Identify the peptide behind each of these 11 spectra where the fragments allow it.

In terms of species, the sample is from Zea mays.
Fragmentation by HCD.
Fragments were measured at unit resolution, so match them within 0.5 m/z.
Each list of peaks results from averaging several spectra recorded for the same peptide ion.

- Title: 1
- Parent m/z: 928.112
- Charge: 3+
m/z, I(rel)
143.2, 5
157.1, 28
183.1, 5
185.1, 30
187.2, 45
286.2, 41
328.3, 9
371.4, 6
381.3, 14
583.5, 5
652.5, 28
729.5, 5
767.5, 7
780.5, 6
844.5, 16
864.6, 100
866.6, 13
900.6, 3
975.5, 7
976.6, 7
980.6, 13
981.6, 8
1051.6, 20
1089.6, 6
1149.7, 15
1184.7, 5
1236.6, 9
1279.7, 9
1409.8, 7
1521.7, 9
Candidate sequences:
  AITLPGQGEIMDM(+15.99)MEVADPDAVHAVR, 0.40
  AITLPGQGEIM(+15.99)DMMEVADPDAVHAVR, 0.30
  AITLPGQGEIMDMM(+15.99)EVADPDAVHAVR, 0.20
Too few site-determining ions to place the modification firmly.
Ion assignments, assuming the first: 157.1 (a_2+ or y_1-H2O+), 185.1 (b_2+), 286.2 (b_3+), 328.3 (y_3-NH3+), 371.4 (a_4+), 381.3 (b_4-H2O+), 652.5 (y_6+), 767.5 (y_7+), 864.6 (y_8+), 980.6 (b_10+), 981.6 (b_10+ iso1), 1051.6 (y_19++), 1149.7 (y_11+), 1409.8 (y_13+)

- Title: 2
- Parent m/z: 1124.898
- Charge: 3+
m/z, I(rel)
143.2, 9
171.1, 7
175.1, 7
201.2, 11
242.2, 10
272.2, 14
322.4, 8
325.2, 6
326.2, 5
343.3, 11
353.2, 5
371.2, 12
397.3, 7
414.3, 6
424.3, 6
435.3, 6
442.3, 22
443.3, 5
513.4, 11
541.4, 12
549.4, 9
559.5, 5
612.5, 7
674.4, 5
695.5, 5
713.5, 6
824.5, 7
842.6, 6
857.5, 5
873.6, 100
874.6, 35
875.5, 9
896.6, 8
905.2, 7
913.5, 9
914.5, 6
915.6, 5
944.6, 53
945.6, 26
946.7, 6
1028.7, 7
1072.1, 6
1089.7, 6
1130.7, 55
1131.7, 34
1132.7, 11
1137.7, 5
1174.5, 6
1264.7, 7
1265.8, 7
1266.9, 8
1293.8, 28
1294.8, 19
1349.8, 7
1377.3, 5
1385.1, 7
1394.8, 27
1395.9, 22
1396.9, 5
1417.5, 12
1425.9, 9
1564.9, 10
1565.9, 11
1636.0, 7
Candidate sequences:
  AVAEAVATEALGM(+15.99)HNAGQAGLTYWAPNINIFR, 0.99
Molecular formula: C150H230N42O45S
Backbone bonds with an ion: 21 of 31
Residues the ladder does not order: A1-V2, L11-M13, H14-Q18, G20-L21, P26-I28
Ion assignments: 143.2 (a_2+), 171.1 (b_2+), 175.1 (y_1+), 242.2 (b_3+), 322.4 (y_2+), 343.3 (a_4+), 353.2 (b_4-H2O+), 371.2 (b_4+), 414.3 (a_5+), 424.3 (b_5-H2O+), 435.3 (y_3+), 442.3 (b_5+), 443.3 (b_5+ iso1), 513.4 (a_6+), 541.4 (b_6+), 549.4 (y_4+), 612.5 (b_7+), 695.5 (b_8-H2O+), 713.5 (b_8+), 824.5 (b_9-H2O+), 842.6 (b_9+), 873.6 (y_7+), 874.6 (y_7+ iso1), 905.2 (b_19++), 913.5 (b_10+), 914.5 (b_10+ iso1), 944.6 (y_8+), 945.6 (y_8+ iso1), 1072.1 (y_19++), 1130.7 (y_9+), 1131.7 (y_9+ iso1), 1293.8 (y_10+), 1294.8 (y_10+ iso1), 1349.8 (b_14-H2O+), 1394.8 (y_11+), 1395.9 (y_11+ iso1), 1564.9 (y_13+), 1636.0 (y_14+)

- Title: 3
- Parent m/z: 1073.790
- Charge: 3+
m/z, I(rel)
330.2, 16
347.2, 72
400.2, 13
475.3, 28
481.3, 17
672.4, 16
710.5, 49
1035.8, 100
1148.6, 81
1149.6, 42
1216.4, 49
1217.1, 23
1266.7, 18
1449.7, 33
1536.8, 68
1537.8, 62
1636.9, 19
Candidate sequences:
  C(+57.02)GEQGASVC(+57.02)SNPSSYVSWDGIHMTEAAYR, 0.90
Molecular formula: C134H199N39O48S3
Backbone bonds with an ion: 8 of 28
Residues the ladder does not order: C1-E3, G5-V8, C9-N11, P12-V16, W18-D19, G20-M23, T24-R29
Ion assignments: 330.2 (b_3-NH3+), 347.2 (b_3+), 475.3 (b_4+), 672.4 (b_7-H2O+), 710.5 (y_6+), 1035.8 (y_18++), 1148.6 (y_10+), 1149.6 (y_10+ iso1), 1216.4 (y_21++), 1449.7 (y_12+), 1536.8 (y_13+), 1537.8 (y_13+ iso1)

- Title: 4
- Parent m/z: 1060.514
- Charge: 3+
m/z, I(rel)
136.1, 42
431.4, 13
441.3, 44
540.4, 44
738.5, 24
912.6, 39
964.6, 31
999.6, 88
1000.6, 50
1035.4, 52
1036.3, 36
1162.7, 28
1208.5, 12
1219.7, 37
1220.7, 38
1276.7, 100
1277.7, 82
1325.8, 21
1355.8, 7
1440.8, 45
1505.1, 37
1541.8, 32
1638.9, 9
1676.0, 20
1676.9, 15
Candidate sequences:
  AVIFTYN(+0.98)SVDRDGTVTYGGYSSSVVVHER, 0.90
Molecular formula: C140H211N37O48
Backbone bonds with an ion: 11 of 28
Residues the ladder does not order: A1-V2, I3-F4, T5-D10, R11-Y17, H27-R29
Ion assignments: 136.1 (imm(Y)), 431.4 (b_4+), 441.3 (y_3+), 540.4 (y_4+), 738.5 (y_6+), 912.6 (y_8+), 999.6 (y_9+), 1000.6 (y_9+ iso1), 1035.4 (y_19++), 1162.7 (y_10+), 1219.7 (y_11+), 1276.7 (y_12+), 1277.7 (y_12+ iso1), 1505.1 (y_27++)

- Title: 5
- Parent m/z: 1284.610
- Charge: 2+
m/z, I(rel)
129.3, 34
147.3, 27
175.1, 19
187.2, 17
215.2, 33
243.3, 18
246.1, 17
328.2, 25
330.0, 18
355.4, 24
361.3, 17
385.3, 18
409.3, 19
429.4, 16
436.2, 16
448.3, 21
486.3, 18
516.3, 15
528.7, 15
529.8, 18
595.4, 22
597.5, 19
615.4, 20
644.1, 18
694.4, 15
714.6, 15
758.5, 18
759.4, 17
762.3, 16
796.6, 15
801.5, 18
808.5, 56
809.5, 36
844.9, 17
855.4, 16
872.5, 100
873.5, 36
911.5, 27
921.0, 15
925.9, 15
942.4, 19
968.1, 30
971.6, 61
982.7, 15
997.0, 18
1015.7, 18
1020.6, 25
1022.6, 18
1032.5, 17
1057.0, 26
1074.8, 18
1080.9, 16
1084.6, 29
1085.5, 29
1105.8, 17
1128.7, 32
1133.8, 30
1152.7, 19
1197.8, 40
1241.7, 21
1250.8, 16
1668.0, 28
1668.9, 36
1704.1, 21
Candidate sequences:
  DVLESADAVN(+0.98)NNQLLVNYM(+15.99)SDVK, 0.40
  DVLESADAVNNN(+0.98)QLLVNYM(+15.99)SDVK, 0.20
  DVLESADAVNN(+0.98)NQLLVNYM(+15.99)SDVK, 0.20
  DVLESADAVNNNQ(+0.98)LLVNYM(+15.99)SDVK, 0.20
Too few site-determining ions to place the modification firmly.
Ion assignments, assuming the first: 129.3 (y_1-H2O+), 147.3 (y_1+), 187.2 (a_2+), 215.2 (b_2+), 328.2 (b_3+), 361.3 (y_3+), 429.4 (a_4+), 448.3 (y_4+), 516.3 (a_5+), 595.4 (y_5+), 597.5 (b_6-H2O+), 615.4 (b_6+), 758.5 (y_6+), 801.5 (b_8+), 855.4 (y_7-NH3+), 872.5 (y_7+), 873.5 (y_7+ iso1), 971.6 (y_8+), 1084.6 (y_9+), 1197.8 (y_10+), 1668.9 (y_14+)

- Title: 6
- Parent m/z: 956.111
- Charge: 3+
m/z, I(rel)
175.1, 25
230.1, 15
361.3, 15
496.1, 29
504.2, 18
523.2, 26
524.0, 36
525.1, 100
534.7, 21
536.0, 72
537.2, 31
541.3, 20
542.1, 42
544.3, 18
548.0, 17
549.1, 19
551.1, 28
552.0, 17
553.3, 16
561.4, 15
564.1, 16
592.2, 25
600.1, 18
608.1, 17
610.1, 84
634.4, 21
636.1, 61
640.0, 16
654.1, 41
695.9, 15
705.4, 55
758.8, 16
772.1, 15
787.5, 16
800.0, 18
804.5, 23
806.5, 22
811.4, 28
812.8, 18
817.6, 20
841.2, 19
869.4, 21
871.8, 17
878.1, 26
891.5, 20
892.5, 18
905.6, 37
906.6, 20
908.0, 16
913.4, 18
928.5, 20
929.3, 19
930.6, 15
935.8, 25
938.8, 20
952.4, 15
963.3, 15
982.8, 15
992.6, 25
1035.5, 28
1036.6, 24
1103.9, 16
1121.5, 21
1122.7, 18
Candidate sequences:
  ENTLTIDN(+0.98)QVSTQDGQETSVATQTER, 0.40
  ENTLTIDNQ(+0.98)VSTQDGQETSVATQTER, 0.15
  EN(+0.98)TLTIDNQVSTQDGQETSVATQTER, 0.10
  ENTLTIDNQVSTQ(+0.98)DGQETSVATQTER, 0.10
Too few site-determining ions to place the modification firmly.
Ion assignments, assuming the first: 175.1 (y_1+), 561.4 (y_10++), 634.4 (y_5+), 654.1 (y_12++), 705.4 (y_6+), 787.5 (b_7+), 804.5 (y_7+), 869.4 (y_16++), 891.5 (y_8+), 992.6 (y_9+)

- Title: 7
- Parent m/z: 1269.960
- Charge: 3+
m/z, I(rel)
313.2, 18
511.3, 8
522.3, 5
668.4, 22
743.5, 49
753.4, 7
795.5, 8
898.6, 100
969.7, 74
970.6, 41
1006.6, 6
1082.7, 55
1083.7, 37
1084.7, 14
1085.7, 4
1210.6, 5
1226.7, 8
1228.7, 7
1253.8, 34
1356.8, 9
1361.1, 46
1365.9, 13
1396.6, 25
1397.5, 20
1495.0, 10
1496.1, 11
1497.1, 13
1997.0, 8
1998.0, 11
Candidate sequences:
  EDMYM(+15.99)MSIAPENAPSKPEYLEIGIIAGVPVSINGR, 0.50
  EDM(+15.99)YMMSIAPENAPSKPEYLEIGIIAGVPVSINGR, 0.30
  EDMYMM(+15.99)SIAPENAPSKPEYLEIGIIAGVPVSINGR, 0.05
Too few site-determining ions to place the modification firmly.
Ion assignments, assuming the first: 511.3 (a_4+), 522.3 (b_4-NH3+), 668.4 (b_5-H2O+), 795.5 (y_16-H2O++), 898.6 (y_9+), 969.7 (y_10+), 970.6 (y_10+ iso1), 1082.7 (y_11+), 1083.7 (y_11+ iso1), 1361.1 (y_26++), 1365.9 (y_14+), 1396.6 (y_27++), 1495.0 (y_15+), 1496.1 (y_29++), 1997.0 (y_19+), 1998.0 (y_19+ iso1)

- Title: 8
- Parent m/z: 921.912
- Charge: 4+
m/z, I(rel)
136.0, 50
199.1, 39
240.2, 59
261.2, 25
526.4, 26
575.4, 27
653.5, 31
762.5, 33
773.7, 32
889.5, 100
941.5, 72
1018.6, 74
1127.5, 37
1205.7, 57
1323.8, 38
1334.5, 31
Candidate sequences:
  DTVNPEQDHASASPATVSATEDNSELEAENALDEK, 0.60
Ion assignments: 199.1 (b_2-H2O+), 575.4 (y_5+), 889.5 (y_8+), 1018.6 (y_9+), 1334.5 (b_26++)

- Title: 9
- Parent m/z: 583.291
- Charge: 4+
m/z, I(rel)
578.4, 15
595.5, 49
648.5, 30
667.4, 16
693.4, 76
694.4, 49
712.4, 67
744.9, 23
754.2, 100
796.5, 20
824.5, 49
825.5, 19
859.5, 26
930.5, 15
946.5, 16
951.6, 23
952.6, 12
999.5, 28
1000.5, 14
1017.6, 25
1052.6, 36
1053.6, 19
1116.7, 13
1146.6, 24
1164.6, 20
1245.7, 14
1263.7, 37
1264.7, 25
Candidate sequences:
  DVHSNTGIFGIHTSTDASFVPK, 0.90
Molecular formula: C103H156N28O34
Backbone bonds with an ion: 6 of 21
Residues the ladder does not order: D1-S4, N5-I8, F9-I11, S14-D16, A17-K22
Ion assignments: 595.5 (y_11++), 648.5 (y_6+), 693.4 (b_7-H2O+), 754.2 (y_14++), 796.5 (a_8+), 824.5 (b_8+), 825.5 (b_8+ iso1), 946.5 (y_18++), 951.6 (y_9+), 952.6 (y_9+ iso1), 1052.6 (y_10+), 1053.6 (y_10+ iso1)

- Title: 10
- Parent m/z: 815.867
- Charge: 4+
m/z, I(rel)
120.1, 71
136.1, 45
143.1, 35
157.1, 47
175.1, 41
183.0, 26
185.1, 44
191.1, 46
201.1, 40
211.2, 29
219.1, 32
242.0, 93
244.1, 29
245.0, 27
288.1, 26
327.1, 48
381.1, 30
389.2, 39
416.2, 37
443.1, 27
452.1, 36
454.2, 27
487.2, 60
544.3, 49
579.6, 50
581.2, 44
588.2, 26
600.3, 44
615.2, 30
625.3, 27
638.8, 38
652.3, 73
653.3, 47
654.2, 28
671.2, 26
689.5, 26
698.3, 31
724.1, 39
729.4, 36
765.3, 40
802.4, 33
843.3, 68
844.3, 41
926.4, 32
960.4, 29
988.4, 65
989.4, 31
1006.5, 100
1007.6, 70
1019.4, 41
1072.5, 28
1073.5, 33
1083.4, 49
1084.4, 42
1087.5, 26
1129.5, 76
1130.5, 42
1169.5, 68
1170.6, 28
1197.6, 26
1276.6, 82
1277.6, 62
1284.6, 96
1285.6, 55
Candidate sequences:
  EVEDSELADVAAVSAGNNYEIGN(+0.98)M(+15.99)IAEAM(+15.99)SK, 0.55
  EVEDSELADVAAVSAGN(+0.98)NYEIGNM(+15.99)IAEAM(+15.99)SK, 0.15
  EVEDSELADVAAVSAGNN(+0.98)YEIGNM(+15.99)IAEAM(+15.99)SK, 0.15
Too few site-determining ions to place the modification firmly.
Ion assignments, assuming the first: 136.1 (imm(Y)), 201.1 (a_2+), 211.2 (b_2-H2O+), 381.1 (y_3+), 452.1 (y_4+), 581.2 (y_5+), 615.2 (b_12++), 652.3 (y_6+), 671.2 (b_6-H2O+), 689.5 (b_6+), 765.3 (y_7+), 802.4 (b_7+), 960.4 (a_9+), 988.4 (b_9+), 989.4 (b_9+ iso1), 1087.5 (b_10+ or y_21++), 1197.6 (y_11+)

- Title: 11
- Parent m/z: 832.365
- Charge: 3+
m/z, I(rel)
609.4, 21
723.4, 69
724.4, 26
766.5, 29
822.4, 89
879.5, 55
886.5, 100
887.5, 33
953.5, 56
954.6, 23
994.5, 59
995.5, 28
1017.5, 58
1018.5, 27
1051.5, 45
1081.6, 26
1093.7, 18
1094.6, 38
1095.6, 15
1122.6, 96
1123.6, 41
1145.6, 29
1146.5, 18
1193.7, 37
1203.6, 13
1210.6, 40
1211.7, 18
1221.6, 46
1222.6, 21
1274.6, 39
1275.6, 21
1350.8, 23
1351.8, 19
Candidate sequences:
  EYRDTTLN(+0.98)GAVEQMYNEM(+15.99)ASR, 0.98
Molecular formula: C102H159N29O40S2
Backbone bonds with an ion: 11 of 20
Residues the ladder does not order: E1-T6, E17-R21
Ion assignments: 609.4 (y_5+), 723.4 (y_6+), 724.4 (y_6+ iso1), 766.5 (b_6+), 879.5 (b_7+), 886.5 (y_7+), 887.5 (y_7+ iso1), 994.5 (b_8+), 995.5 (b_8+ iso1), 1017.5 (y_8+), 1018.5 (y_8+ iso1), 1051.5 (b_9+), 1122.6 (b_10+), 1123.6 (b_10+ iso1), 1145.6 (y_9+), 1146.5 (y_9+ iso1), 1203.6 (b_11-H2O+), 1221.6 (b_11+), 1222.6 (b_11+ iso1), 1274.6 (y_10+), 1275.6 (y_10+ iso1), 1350.8 (b_12+), 1351.8 (b_12+ iso1)